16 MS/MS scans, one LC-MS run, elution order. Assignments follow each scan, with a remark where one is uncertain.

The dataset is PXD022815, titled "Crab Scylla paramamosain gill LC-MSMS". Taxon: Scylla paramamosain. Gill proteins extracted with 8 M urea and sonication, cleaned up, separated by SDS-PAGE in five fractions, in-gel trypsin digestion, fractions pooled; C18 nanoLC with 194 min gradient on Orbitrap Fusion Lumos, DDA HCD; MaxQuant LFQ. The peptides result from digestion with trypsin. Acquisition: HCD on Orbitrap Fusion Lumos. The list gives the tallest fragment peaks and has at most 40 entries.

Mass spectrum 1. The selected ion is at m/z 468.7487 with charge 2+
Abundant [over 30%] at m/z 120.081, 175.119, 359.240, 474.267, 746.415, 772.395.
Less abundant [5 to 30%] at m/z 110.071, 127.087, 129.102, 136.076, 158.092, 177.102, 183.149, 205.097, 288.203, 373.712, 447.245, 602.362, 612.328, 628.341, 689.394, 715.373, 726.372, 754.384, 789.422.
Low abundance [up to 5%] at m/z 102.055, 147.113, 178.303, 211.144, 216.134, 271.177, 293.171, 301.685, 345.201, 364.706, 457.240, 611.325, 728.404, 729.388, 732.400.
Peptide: unassigned

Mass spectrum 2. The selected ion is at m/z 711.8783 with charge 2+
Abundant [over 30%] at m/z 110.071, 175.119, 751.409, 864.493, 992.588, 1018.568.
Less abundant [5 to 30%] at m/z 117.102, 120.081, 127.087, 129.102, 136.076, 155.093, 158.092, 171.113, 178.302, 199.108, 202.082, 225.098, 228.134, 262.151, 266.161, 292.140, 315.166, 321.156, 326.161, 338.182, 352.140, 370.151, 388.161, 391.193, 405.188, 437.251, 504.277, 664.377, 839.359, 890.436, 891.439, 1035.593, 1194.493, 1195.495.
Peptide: YSHK[Carbamyl]ISNIVYR
Posterior probability: 90%
From protein: Laminin subunit beta-1 (O3P69_007682, A0AAW0UY27)
Explained peaks:
864.493	y7
110.071	immonium H
751.409	y6
175.119	y1
1018.568	y8-NH3
136.076	immonium Y
315.166	ISN internal
225.098	SH internal
370.151	b3-H2O
1035.593	y8
388.161	b3
321.156	y2-NH3
158.092	y1-NH3
228.134	NI internal
202.082	SN internal
338.182	y2
664.377	y5
437.251	y3

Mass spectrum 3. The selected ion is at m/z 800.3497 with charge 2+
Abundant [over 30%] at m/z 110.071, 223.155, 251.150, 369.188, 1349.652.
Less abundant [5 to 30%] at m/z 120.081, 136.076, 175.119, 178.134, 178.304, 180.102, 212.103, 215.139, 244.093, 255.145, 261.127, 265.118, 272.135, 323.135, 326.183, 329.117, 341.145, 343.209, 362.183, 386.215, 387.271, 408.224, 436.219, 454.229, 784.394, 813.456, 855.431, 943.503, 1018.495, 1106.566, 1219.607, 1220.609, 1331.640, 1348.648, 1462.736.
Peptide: M[Oxidation]DGDFYAPSAGEAPR
Posterior probability: 80%
Explained peaks:
175.119	y1
784.394	y8
855.431	y9
136.076	immonium Y
1018.495	y10
255.145	y2-NH3
326.183	y3-NH3
120.081	immonium F
343.209	y3

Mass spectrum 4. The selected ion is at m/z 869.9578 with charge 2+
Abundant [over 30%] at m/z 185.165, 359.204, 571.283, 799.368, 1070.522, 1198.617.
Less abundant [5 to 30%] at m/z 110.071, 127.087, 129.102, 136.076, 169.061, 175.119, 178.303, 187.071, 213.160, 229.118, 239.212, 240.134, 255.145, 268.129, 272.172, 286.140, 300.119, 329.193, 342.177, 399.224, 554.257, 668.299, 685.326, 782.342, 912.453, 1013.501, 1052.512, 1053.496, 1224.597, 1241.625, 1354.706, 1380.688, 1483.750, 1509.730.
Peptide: LVEGVK[Carbamyl]GTINNPDSPR
Posterior probability: 90%
From protein: Talin-2 (O3P69_000954, A0AAW0UWY4)
Explained peaks:
1070.522	y10
359.204	y3
185.165	a2
571.283	y5
799.368	y7
213.160	b2
286.140	VEG internal
175.119	y1
1224.597	y11-NH3
272.172	y2
912.453	y8
255.145	y2-NH3
685.326	y6
1013.501	y9
554.257	y5-NH3
187.071	EG internal
399.224	b4
342.177	y3-NH3
668.299	y6-NH3
1052.512	y10-H2O
782.342	y7-NH3
229.118	VE internal
300.119	PDS internal
1053.496	y10-NH3
1509.730	y14-NH3
1241.625	y11
169.061	EG-H2O internal
268.129	VEG-H2O internal

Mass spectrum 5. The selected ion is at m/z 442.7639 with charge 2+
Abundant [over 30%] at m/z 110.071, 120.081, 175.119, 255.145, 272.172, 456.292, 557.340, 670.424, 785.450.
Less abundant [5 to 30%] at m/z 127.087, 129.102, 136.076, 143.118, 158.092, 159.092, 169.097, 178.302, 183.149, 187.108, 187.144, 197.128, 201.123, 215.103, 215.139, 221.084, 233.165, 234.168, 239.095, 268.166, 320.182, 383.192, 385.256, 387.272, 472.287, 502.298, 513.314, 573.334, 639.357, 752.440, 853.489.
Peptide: TPITPISR
Posterior probability: 70%
Competing matches: EVTVALPR (5%)
Another sequence also explains some of the peaks.
Explained peaks (top candidate):
175.119	y1
158.092	y1-NH3
472.287	y4
573.334	y5

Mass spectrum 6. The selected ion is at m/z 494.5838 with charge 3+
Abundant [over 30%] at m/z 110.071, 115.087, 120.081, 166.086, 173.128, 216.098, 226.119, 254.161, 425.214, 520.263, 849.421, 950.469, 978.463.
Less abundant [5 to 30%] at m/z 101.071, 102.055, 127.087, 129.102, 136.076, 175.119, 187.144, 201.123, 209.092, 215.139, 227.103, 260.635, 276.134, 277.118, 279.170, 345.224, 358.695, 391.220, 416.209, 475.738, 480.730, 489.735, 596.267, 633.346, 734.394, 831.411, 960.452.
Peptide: RPHEITDEPQLF
Posterior probability: 99%
From protein: Calpain-B (O3P69_006344, A0AAW0U279)
Explained peaks:
849.421	b7
978.463	b8
120.081	immonium F
425.214	b7 2+
166.086	y1
254.161	b2
226.119	PQ internal
110.071	immonium H
520.263	b4
950.469	a8
489.735	b8 2+
633.346	b5
279.170	y2
416.209	b7-H2O 2+
101.071	immonium Q
734.394	b6
831.411	b7-H2O
102.055	immonium E
960.452	b8-H2O
209.092	EP-H2O internal
187.144	IT-CO internal
227.103	EP internal
480.730	b8-H2O 2+
260.635	b4 2+
215.139	IT internal
391.220	b3
358.695	b6-H2O 2+

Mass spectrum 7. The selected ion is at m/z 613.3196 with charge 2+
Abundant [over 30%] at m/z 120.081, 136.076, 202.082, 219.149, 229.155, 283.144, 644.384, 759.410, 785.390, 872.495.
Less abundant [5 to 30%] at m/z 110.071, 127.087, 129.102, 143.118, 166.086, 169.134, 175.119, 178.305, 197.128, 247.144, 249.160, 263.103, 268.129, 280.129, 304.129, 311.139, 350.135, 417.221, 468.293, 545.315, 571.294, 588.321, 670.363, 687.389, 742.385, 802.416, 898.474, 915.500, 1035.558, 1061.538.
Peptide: FYIDVK[Carbamyl]QNR
Posterior probability: 85%
From protein: Transcriptional activator protein Pur-alpha (O3P69_001108, A0AAW0UP00)
Explained peaks:
120.081	immonium F
283.144	a2
136.076	immonium Y
785.390	y6-NH3
898.474	y7-NH3
175.119	y1
311.139	b2
802.416	y6
670.363	y5-NH3
687.389	y5
417.221	y3
915.500	y7
588.321	y4
571.294	y4-NH3
1061.538	y8-NH3

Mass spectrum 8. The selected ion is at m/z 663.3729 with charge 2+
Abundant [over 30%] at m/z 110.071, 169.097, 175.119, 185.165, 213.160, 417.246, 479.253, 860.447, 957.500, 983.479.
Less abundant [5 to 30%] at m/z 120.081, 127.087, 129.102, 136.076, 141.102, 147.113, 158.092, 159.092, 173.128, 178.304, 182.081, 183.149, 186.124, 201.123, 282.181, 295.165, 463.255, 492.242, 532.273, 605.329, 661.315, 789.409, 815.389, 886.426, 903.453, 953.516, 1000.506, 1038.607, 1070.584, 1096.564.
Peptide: no peptide assigned

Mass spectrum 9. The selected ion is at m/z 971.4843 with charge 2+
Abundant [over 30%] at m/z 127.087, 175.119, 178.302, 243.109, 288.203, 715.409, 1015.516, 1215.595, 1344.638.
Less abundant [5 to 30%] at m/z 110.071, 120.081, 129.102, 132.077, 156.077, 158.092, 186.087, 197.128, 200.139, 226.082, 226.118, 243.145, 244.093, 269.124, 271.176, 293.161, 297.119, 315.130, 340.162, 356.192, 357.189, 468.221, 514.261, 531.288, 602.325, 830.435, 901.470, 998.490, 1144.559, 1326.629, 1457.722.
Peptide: AK[Carbamyl]NQLEAENADLANELR
Posterior probability: 75%
Competing matches: [Carbamyl]-AKNQLEAENADLANELR (15%)
Same sequence; the site is what is uncertain.
From protein: Myosin motor domain-containing protein (O3P69_018921, A0AAW0SHC1)
Explained peaks (top candidate):
715.409	y6
175.119	y1
1344.638	y12
1215.595	y11
288.203	y2
243.109	NQ internal
1015.516	y9
226.082	EN-H2O internal
226.118	b2-NH3
243.145	b2
1144.559	y10
602.325	y5
1457.722	y13
901.470	y8
830.435	y7
340.162	b3-NH3
244.093	EN internal
1326.629	y12-H2O
356.192	NQL internal
357.189	b3
315.130	AEN internal
514.261	y4-NH3
468.221	b4-NH3
186.087	NA internal
531.288	y4
158.092	y1-NH3
998.490	y9-NH3
271.176	y2-NH3
297.119	AEN-H2O internal

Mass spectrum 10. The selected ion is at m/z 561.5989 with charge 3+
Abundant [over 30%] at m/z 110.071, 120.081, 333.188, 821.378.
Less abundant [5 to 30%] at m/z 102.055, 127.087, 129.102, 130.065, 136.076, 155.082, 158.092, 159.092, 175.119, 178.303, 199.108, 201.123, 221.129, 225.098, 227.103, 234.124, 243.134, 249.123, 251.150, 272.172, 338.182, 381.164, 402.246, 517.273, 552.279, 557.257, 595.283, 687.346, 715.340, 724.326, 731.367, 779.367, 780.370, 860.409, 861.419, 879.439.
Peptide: SHLVDYFPEFDGTR
Posterior probability: 99%
From protein: Guanine nucleotide-binding protein subunit alpha (O3P69_002053, A0AAW0V4X1)
Explained peaks:
120.081	immonium F
821.378	y7
110.071	immonium H
333.188	y3
595.283	y5
136.076	immonium Y
175.119	y1
225.098	b2
338.182	b3
552.279	b5
724.326	y6
715.340	b6
227.103	PE internal
199.108	PE-CO internal
102.055	immonium E
251.150	HL internal
687.346	a6
557.257	y9-H2O 2+
158.092	y1-NH3

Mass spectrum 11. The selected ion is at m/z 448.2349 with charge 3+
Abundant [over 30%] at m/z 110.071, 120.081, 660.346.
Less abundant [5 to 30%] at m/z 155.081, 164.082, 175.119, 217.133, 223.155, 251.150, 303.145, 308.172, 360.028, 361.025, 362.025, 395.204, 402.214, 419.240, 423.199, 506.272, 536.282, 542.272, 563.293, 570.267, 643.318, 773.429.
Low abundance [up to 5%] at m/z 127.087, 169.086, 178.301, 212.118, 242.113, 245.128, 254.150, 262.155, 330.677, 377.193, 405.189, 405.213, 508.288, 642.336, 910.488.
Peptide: FN[Deamidated]GIHIPGSPFR
Posterior probability: 95%
Explained peaks:
120.081	immonium F
660.346	y6
110.071	immonium H
423.199	N[Deamidated]GIH internal
563.293	y5
175.119	y1
402.214	y3-NH3
223.155	IH-CO internal
773.429	y7
251.150	IH internal
643.318	y6-NH3
419.240	y3
570.267	b5
155.081	PG internal
308.172	GIH internal
542.272	a5
506.272	y4
245.128	y4-NH3 2+
910.488	y8
127.087	PG-CO internal
642.336	y6-H2O
242.113	PGS internal
330.677	y6 2+

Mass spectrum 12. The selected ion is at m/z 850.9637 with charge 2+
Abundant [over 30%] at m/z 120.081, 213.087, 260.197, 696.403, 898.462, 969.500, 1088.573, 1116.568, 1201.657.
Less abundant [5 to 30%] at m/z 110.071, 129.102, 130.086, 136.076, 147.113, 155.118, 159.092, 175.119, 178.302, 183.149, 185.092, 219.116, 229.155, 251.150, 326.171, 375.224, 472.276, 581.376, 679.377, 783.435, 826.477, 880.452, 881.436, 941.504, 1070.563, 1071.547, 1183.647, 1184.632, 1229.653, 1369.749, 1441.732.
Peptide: RPITLDSDAFLPDIK
Posterior probability: 99%
From protein: Transferrin-like domain-containing protein (O3P69_000894, A0AAW0UVA1)
Explained peaks:
898.462	b8
1201.657	a11
213.087	PD internal
1088.573	a10
969.500	b9
696.403	b6
260.197	y2
1116.568	b10
120.081	immonium F
147.113	y1
881.436	b8-NH3
472.276	y4
1441.732	b13
129.102	y1-H2O
326.171	LPD internal
130.086	y1-NH3
679.377	b6-NH3
1229.653	b11
185.092	PD-CO internal
880.452	b8-H2O
375.224	y3
581.376	b5
941.504	a9
783.435	b7

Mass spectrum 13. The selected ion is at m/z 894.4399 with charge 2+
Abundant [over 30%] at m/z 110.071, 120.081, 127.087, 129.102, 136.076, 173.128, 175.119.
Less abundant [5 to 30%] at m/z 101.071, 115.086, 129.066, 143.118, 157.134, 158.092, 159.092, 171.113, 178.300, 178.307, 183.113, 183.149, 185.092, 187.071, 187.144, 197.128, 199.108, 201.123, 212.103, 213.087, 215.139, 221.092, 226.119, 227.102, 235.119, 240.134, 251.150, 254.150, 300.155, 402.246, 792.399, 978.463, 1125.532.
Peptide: SIYGAK[Carbamyl]FADENFNLR
Posterior probability: 40%
Explained peaks:
136.076	immonium Y
120.081	immonium F
175.119	y1
173.128	a2
201.123	b2
402.246	y3
158.092	y1-NH3
978.463	y8
792.399	y6
183.113	b2-H2O

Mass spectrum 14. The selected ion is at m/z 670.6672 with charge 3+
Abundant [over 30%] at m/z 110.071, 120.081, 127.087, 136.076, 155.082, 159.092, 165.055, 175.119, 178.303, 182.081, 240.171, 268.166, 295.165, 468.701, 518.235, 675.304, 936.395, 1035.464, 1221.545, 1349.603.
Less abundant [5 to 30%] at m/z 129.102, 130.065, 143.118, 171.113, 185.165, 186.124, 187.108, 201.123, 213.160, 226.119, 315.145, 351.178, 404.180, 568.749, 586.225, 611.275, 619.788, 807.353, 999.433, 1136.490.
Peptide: NVHFGDHEVWQPGIVLY
Posterior probability: 99%
From protein: Uncharacterized protein (O3P69_011594, A0AAW0T7K5)
Explained peaks:
110.071	immonium H
136.076	immonium Y
120.081	immonium F
1035.464	b9
468.701	b8 2+
936.395	b8
159.092	immonium W
518.235	b9 2+
155.082	PG internal
182.081	y1
675.304	b11 2+
268.166	PGI internal
127.087	PG-CO internal
1221.545	b10
1349.603	b11
295.165	y2
611.275	b10 2+
185.165	IV-CO internal
351.178	b3
226.119	QP internal
186.124	a2
807.353	b7
143.118	GI-CO internal
213.160	IV internal
171.113	GI internal
404.180	b7 2+
315.145	WQ internal

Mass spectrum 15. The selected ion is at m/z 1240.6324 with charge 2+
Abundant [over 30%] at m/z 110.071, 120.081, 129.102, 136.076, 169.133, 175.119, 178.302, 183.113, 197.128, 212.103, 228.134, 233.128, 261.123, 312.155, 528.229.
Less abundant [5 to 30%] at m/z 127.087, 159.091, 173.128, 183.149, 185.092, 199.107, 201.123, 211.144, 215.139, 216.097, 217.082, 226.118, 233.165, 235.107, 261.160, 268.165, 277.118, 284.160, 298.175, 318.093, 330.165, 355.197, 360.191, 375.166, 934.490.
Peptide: LSELNPYVPVSASTSPLSDDFLK via the M+1 peak
Posterior probability: 35%
Explained peaks:
136.076	immonium Y
120.081	immonium F
312.155	b3-H2O
129.102	y1-H2O
183.113	b2-H2O
528.229	PLSDD internal
934.490	y8
360.191	PYV internal
201.123	b2
284.160	PVS internal
330.165	b3
355.197	PVSA internal
173.128	a2
298.175	SPL internal
375.166	NPY internal
318.093	SDD internal

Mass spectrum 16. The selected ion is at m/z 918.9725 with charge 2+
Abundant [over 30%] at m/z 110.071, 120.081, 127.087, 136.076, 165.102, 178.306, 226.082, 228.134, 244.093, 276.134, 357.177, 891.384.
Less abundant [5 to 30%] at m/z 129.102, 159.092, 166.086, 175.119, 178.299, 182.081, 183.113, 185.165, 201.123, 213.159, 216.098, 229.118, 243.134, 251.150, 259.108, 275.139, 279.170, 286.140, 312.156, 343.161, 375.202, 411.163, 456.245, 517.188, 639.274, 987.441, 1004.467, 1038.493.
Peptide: FQVTNEGDLVINEVLF
Posterior probability: 90%
From protein: Neuroglian (O3P69_003698, A0AAW0UF96)
Explained peaks:
120.081	immonium F
276.134	b2
891.384	b8
357.177	INE internal
343.161	NEV internal
279.170	y2
259.108	b2-NH3
166.086	y1
375.202	b3
1004.467	b9
286.140	GDL internal
456.245	VINE internal
987.441	b9-NH3